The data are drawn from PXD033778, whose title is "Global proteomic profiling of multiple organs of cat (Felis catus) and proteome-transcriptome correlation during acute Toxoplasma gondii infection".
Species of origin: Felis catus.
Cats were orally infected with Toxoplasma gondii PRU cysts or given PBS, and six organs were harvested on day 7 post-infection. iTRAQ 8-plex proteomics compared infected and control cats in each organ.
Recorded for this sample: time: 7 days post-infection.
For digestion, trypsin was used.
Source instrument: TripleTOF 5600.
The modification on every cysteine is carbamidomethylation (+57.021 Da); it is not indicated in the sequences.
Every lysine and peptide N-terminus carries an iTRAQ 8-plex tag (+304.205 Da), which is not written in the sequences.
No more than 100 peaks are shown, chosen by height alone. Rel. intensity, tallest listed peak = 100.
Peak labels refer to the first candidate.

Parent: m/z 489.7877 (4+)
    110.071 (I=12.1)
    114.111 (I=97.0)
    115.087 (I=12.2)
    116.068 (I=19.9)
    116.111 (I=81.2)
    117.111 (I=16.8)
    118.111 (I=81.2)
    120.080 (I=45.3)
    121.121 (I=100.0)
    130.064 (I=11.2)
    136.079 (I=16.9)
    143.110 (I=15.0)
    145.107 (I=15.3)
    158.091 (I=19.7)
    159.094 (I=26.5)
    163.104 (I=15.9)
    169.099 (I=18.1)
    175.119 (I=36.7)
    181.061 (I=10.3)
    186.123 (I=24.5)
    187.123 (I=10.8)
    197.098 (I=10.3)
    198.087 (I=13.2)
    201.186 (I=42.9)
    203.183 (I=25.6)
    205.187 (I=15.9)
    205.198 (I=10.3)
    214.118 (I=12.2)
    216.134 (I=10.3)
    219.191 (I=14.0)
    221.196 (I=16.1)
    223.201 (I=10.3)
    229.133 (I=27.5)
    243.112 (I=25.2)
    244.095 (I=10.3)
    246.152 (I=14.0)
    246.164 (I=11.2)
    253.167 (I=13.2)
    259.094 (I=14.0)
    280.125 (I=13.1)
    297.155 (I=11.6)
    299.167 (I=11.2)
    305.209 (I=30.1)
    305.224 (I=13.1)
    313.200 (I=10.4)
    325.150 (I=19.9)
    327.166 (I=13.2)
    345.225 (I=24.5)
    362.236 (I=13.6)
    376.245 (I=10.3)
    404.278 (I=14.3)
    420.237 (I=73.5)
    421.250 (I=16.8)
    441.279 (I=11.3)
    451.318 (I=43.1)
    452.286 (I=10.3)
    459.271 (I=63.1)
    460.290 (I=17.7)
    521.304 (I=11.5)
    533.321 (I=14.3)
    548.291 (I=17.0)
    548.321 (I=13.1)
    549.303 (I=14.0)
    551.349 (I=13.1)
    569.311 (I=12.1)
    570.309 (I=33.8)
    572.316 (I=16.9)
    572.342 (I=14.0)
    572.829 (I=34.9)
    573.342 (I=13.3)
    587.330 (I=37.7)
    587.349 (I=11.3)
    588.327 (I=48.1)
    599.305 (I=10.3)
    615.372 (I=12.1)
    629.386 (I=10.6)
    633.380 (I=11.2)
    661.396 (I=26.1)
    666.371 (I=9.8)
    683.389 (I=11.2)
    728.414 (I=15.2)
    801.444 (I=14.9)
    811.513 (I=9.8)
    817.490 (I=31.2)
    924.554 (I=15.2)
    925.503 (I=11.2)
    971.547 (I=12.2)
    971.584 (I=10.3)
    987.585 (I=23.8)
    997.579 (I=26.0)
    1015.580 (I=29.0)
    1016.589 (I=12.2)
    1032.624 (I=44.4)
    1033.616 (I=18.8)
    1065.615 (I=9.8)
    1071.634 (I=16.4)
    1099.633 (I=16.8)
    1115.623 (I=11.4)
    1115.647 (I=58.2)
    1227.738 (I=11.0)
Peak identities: 175.119 = y1 +R | 246.152 = y2 +A | 345.225 = y3 +V | 459.271 = y4 +N | 587.330 = y5 +Q | 420.237 = b1 +D | 548.291 = b2 +Q | 817.490 = b4 +LR | 1015.580 = b6 +PT | 572.316 = b7 2+ +Q | 158.091 = y1-NH3 | 229.133 = y2-NH3 | 570.309 = y5-NH3 | 683.389 = y6-NH3 | 997.579 = b6-H2O | 633.380 = a3 | 987.585 = a6 | 327.166 = internal-PTQ | 305.209 = cleaved tag | 114.111 = tag reporter | 116.111 = tag reporter | 117.111 = tag reporter | 118.111 = tag reporter | 121.121 = tag reporter | 1016.589 = b6 iso1
Best candidate: DQLRPTQLLQNVAR (prob. 99%)
Mods: only the fixed ones; Calculated monoisotopic mass: 1955.1219 Da; Error: -0.1 ppm; Cleavages seen: 10 of 13; Source protein: C2 domain-containing protein (MYOF, A0ABI7XJ63); Location: 1688-1701; Organism: Felis catus